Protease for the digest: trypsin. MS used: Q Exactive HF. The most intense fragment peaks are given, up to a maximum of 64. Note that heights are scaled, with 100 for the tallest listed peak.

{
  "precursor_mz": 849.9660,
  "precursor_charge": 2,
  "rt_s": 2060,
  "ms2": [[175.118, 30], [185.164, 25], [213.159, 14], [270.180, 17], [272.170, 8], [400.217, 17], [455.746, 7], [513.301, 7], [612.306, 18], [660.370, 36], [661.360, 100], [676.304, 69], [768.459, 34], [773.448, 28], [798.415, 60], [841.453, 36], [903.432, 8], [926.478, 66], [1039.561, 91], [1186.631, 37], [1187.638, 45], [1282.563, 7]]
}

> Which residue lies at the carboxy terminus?
Arginine, R.

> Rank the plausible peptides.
{"VGKDLFIQHGLTTNR": "99%"}

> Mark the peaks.
mz,ion
175.118,y1+
400.217,b4+
513.301,b5+
660.370,b6+
661.360,y6+
773.448,b7+
798.415,y7+
841.453,precursor-NH3++
926.478,y8+
1039.561,y9+
1186.631,y10+
1187.638,y10+ isotope